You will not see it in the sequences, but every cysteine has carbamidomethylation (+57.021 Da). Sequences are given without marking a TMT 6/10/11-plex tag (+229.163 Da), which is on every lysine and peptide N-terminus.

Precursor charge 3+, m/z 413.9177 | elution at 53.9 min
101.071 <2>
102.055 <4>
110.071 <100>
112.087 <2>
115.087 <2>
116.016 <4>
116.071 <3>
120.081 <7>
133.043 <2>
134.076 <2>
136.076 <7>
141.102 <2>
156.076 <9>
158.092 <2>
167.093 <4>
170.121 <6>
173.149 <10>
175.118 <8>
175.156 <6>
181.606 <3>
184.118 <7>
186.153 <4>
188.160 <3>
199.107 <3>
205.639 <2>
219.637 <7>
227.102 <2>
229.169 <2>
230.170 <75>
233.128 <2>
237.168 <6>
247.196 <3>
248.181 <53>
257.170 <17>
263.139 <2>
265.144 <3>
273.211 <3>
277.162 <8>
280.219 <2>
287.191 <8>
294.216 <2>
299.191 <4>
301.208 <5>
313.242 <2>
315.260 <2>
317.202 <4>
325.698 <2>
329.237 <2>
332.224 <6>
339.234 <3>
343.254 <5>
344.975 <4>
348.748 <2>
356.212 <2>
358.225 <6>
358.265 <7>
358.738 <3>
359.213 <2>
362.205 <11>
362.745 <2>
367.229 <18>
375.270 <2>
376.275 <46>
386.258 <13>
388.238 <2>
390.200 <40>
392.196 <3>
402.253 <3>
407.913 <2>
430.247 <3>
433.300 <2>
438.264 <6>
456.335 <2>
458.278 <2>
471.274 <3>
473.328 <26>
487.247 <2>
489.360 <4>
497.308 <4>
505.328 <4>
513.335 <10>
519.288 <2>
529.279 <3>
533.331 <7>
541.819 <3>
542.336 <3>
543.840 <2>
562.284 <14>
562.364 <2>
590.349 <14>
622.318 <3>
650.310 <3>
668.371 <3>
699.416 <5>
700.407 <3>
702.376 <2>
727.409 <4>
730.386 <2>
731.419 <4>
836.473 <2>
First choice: GVFGHHK
Chance of being right: 98%
Modifications: only the fixed ones; Formula: C52[13C]8H92N14[15N]2O12; Calculated monoisotopic mass: 1238.7290 Da; Matched intensity: 43%; Bond coverage: 6 of 6; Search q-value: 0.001; Species: Equus caballus; Residues whose order the peaks leave open: none
Fragment ions: imm H = 110.071, cleaved tag = 230.170, y(1) = 376.275, y(2)^2 = 257.170, b(4) = 590.349, b(2) = 386.258, y(2) = 513.335, b(1) = 287.191, imm F = 120.081, b(3) = 533.331, a(2) = 358.265, a(5) = 699.416, b(5) = 727.409, a(3) = 505.328, precursor-18^3 = 407.913, y(3)^2 = 325.698

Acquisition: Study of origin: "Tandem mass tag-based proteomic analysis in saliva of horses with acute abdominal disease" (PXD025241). Biological source: Equus caballus. Sample conditions: material: saliva; mixed conditions: acute abdominal disease and healthy horses with pooled internal standard. The proteins had been digested by trypsin. Run on Q Exactive Plus.